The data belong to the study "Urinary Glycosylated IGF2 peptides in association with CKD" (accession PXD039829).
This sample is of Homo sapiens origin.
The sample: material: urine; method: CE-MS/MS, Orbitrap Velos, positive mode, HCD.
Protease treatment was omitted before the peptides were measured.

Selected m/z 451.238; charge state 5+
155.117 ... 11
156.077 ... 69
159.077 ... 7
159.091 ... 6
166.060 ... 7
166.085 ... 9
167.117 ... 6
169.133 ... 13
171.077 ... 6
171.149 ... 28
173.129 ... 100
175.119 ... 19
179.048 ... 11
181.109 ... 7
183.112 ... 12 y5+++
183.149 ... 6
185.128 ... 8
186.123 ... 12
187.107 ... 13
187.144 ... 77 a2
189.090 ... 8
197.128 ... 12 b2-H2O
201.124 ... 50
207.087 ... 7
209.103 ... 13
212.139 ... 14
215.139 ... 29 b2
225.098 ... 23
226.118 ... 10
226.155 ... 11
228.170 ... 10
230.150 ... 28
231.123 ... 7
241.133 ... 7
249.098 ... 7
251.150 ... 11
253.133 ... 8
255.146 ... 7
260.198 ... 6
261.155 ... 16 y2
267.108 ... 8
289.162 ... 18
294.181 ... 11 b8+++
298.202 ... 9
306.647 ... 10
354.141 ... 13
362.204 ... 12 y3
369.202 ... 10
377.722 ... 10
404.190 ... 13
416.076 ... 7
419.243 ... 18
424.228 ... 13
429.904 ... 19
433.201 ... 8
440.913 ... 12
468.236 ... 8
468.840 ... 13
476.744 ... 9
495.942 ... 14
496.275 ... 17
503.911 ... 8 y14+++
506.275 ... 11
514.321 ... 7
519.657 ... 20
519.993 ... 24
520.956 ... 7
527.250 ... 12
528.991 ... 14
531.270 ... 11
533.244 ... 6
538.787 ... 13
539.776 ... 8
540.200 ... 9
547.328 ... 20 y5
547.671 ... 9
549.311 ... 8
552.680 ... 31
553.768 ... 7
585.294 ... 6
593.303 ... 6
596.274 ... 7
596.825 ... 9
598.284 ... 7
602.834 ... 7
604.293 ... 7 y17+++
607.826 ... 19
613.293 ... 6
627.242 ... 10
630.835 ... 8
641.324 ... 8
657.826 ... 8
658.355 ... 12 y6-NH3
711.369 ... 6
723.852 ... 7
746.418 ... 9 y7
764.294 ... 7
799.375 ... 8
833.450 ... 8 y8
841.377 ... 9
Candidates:
1. LTVKTISHESGEHSAQGKTKN - probable
Chemical formula: C94H158N30O34 | Bonds covered: 9 of 20 | Taxon: Homo sapiens | Observed mass: 2251.154 Da | Order taken from the database: L1-T2, V3-K4, T5-S7, E9-H13, A15-Q16, G17-K18, K20-N21